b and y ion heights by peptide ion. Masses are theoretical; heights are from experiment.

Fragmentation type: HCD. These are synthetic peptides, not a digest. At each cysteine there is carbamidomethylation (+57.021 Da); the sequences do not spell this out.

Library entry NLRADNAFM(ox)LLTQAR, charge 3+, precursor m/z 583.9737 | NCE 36
175.119 16 y1
228.134 2 b2
246.156 8 y2
342.675 2 b6++
374.215 13 y3
378.193 9 b7++
384.235 4 b3
451.728 2 b8++
475.262 73 y4
525.245 2 b9++
570.299 19 b5
588.346 69 y5
684.342 38 b6
701.430 71 y6
755.379 100 b7
848.466 17 y7
902.448 44 b8
1049.483 13 b9

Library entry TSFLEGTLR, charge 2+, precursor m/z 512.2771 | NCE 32
175.119 14 y1
189.087 18 b2
288.203 3 y2
336.155 10 b3
344.703 2 y6++
389.251 3 y3
418.237 2 y7++
446.272 55 y4
449.239 2 b4
575.315 100 y5
688.399 77 y6
835.467 51 y7
922.499 9 y8

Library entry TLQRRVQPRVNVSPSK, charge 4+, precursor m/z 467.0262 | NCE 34
147.113 37 y1
215.139 3 b2
234.145 5 y2
328.204 6 b5++
331.198 10 y3
343.198 6 b3
377.738 1 b6++
379.232 3 b9+++
418.230 5 y4
441.767 6 b7++
450.269 34 b11+++
456.269 18 y12+++
483.292 24 b12+++
492.285 5 y9++
499.299 2 b4
512.302 96 b13+++
517.298 1 y5
544.653 20 b14+++
550.989 8 y14+++
556.315 1 y10++
573.664 100 b15+++
631.341 3 y6
724.434 2 b12++
730.409 2 y7
767.950 2 b13++

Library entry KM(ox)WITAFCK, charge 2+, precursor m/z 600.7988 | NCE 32
147.113 34 y1
276.138 23 b2
307.143 80 y2
454.212 38 y3
462.217 6 b3
525.249 31 y4
536.751 5 y8++
575.301 9 b4
626.297 78 y5
676.349 5 b5
739.381 44 y6
747.386 19 b6
894.454 20 b7
925.460 100 y7
1054.485 6 b8
1072.495 35 y8

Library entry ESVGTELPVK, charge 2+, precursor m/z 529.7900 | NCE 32
147.113 14 y1
217.082 11 b2
246.181 3 y2
343.234 72 y3
421.753 3 y8++
456.318 21 y4
585.361 19 y5
686.408 19 y6
743.430 100 y7
842.498 22 y8
929.530 6 y9

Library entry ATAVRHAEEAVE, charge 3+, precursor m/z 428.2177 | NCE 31
148.060 59 y1
173.092 6 b2
247.129 2 y2
318.682 4 b6++
354.201 8 b7++
418.722 30 b8++
483.244 100 b9++
499.299 3 b5
518.762 67 b10++
568.296 1 b11++
636.358 6 b6
707.395 5 b7
836.437 3 b8
965.480 5 b9
1036.517 7 b10

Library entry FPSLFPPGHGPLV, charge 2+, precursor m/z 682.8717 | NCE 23
245.128 13 b2
328.223 4 y3
332.160 9 b3
385.245 9 y4
445.245 24 b4
460.753 6 y9++
592.313 56 b5
609.338 20 y12++
624.332 17 b12++
676.378 8 y7
773.430 100 y8
920.499 24 y9
980.499 6 b9
1033.583 5 y10
1120.615 12 y11

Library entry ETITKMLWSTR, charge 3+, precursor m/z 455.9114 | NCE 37
175.119 57 y1
231.098 4 b2
276.167 17 y2
344.182 2 b3
363.199 100 y3
461.252 7 y7++
511.776 4 y8++
549.278 99 y4
662.362 54 y5
704.365 2 b6
793.403 75 y6
921.497 11 y7
1022.545 10 y8

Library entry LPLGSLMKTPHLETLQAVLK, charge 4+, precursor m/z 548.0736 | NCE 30
147.113 19 y1
211.144 35 b2
260.197 19 y2
359.265 4 y3
392.558 9 b11+++
430.302 13 y4
468.282 8 b5
519.804 93 b10++
558.361 9 y5
576.343 12 y10++
588.334 11 b11++
622.689 30 y17+++
624.869 22 y11++
660.383 48 y18+++
671.445 4 y6
675.393 10 y12++
692.734 100 y19+++
739.440 15 y13++
759.921 13 b14++
772.493 30 y7
804.961 17 y14++
861.503 4 y15++
901.535 31 y8
905.019 5 y16++
933.529 37 y17++
990.072 9 y18++
1014.619 13 y9
1248.731 11 y11

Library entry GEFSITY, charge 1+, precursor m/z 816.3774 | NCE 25
187.071 29 b2
283.129 42 y2
334.140 40 b3
421.172 100 b4
534.256 26 b5
635.304 58 b6